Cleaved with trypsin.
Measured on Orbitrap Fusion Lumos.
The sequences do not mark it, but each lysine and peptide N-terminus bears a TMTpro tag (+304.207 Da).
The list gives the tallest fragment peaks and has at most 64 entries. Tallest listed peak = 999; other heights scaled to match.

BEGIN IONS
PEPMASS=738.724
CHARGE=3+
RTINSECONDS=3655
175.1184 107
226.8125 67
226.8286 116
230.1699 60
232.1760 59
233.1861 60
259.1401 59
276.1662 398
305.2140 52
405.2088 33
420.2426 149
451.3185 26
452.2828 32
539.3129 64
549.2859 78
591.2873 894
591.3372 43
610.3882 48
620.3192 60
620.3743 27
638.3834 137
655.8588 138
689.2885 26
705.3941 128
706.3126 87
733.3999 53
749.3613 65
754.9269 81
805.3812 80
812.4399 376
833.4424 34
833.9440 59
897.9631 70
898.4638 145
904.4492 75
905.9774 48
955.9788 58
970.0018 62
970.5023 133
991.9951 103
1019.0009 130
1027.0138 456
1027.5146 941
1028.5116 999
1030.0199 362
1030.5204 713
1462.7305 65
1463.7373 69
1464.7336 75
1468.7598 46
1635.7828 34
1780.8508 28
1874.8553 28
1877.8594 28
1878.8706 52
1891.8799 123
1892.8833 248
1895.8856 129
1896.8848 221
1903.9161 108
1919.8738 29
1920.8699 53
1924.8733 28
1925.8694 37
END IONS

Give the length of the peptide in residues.
Number of residues: 13.

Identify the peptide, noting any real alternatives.
DQ[Deamidated]AEKEVVDWETR, firm, 99%

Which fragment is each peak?
175.1184: y1 +R, 276.1662: y2 +T, 405.2088: y3 +E, 591.2873: y4 +W, 706.3126: y5 +D, 805.3812: y6 +V, 904.4492: y7 +V, 733.3999: y9²⁺ +KE, 833.4424: y11²⁺ +AE, 897.9631: y12²⁺ +Q[Deamidated], 420.2426: b1 +D, 549.2859: b2 +Q[Deamidated], 620.3192: b3 +A, 749.3613: b4 +E, 591.3372: b5²⁺ +K, 655.8588: b6²⁺ +E, 705.3941: b7²⁺ +V, 754.9269: b8²⁺ +V, 812.4399: b9²⁺ +D, 970.0018: b11²⁺ +WE, 259.1401: y2-NH3, 689.2885: y5-NH3, 305.2140: whole tag, 833.9440: y11²⁺ isotope, 898.4638: y12²⁺ isotope, 970.5023: b11²⁺ isotope

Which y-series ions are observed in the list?
y1, y2, y3, y4, y5, y6, y7, y9, y11 and y12.

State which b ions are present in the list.
b1, b2, b3, b4, b5, b6, b7, b8, b9 and b11.